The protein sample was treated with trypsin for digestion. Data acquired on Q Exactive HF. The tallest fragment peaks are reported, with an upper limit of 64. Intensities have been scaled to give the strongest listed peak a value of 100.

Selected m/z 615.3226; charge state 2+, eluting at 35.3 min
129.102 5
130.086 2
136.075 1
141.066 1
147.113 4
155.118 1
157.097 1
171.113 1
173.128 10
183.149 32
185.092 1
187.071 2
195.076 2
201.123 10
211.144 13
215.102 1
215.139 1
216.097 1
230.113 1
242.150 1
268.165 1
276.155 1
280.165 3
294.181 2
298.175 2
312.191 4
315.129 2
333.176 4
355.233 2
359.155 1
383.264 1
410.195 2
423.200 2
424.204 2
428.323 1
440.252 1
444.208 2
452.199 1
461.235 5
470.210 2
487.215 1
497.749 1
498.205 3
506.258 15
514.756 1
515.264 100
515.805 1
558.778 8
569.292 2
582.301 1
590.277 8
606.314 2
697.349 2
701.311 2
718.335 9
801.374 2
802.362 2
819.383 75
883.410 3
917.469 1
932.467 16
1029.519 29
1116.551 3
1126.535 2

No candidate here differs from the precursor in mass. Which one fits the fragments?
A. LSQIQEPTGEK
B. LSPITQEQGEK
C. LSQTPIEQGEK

B = LSPITQEQGEK.

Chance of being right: 0.99
What each peak is: 515.26 is y9++, 819.38 is y7, 183.15 is internal PI-CO, 1029.52 is y9, 932.47 is y8, 506.26 is y9-H2O++, 211.14 is internal PI, 201.12 is b2, 173.13 is a2, 718.34 is y6, 590.28 is y5, 558.78 is y10++, 129.10 is y1-H2O, 461.24 is y4, 147.11 is y1, 312.19 is internal PIT, 333.18 is y3, 1116.55 is y10, 280.17 is b3-H2O, 701.31 is y6-NH3, 298.18 is b3, 315.13 is internal EQG, 606.31 is p-H2O++, 697.35 is internal PITQEQ, 130.09 is y1-NH3, 569.29 is internal PITQE, 801.37 is y7-H2O, 802.36 is y7-NH3, 294.18 is internal PIT-H2O, 410.20 is y7++, 187.07 is internal GE, 444.21 is y4-NH3, 276.16 is y2, 157.10 is internal SP-CO, 440.25 is internal PITQ, 215.14 is internal IT, 185.09 is internal SP, 230.11 is internal TQ, 359.16 is internal TQE, 487.22 is internal TQEQ